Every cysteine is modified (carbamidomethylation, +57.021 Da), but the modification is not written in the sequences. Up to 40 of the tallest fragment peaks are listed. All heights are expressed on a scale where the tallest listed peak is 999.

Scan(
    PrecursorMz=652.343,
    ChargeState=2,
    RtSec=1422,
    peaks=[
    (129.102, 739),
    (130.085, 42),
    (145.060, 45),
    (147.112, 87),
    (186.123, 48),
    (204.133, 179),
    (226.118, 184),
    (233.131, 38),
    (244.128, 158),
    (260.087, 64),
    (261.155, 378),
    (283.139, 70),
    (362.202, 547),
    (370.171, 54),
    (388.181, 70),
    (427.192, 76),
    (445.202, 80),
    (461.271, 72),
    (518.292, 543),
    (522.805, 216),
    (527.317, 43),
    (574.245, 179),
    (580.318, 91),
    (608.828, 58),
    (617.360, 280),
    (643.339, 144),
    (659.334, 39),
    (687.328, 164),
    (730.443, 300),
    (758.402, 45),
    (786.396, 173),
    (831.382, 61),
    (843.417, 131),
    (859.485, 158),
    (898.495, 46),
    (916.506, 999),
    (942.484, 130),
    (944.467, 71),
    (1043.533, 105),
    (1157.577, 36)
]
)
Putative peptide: SGDKGELVGVTGGK (confidence 99%)
Theoretical neutral mass: 1302.6779 Da
Cleavages seen: 13 of 13
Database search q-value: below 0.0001
Source protein: GldK (gldK, A5FIS8)
Position in protein: 20-33
Observed mass: 1302.671 Da
Peak identities: 147.112 = y1; 204.133 = y2; 261.155 = y3; 362.202 = y4; 461.271 = y5; 518.292 = y6; 617.360 = y7; 730.443 = y8; 859.485 = y9; 916.506 = y10; 522.805 = y11++; 580.318 = y12++; 608.828 = y13++; 145.060 = b2; 260.087 = b3; 388.181 = b4; 445.202 = b5; 574.245 = b6; 687.328 = b7; 786.396 = b8; 843.417 = b9; 942.484 = b10; 1043.533 = b11; 1157.577 = b13; 129.102 = y1-H2O; 130.085 = y1-NH3; 186.123 = y2-H2O; 244.128 = y3-NH3; 898.495 = y10-H2O; 370.171 = b4-H2O; 427.192 = b5-H2O; 659.334 = a7; 758.402 = a8; 643.339 = precursor-H2O++

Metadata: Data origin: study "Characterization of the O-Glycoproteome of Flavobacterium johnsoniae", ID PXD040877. The sample comes from Flavobacterium johnsoniae UW101. Sample details: strain: UW101; extract: SDS-PAGE gel bands, trypsin digest. Peptides were produced with trypsin as the protease. The peptides were measured on Orbitrap Fusion Lumos.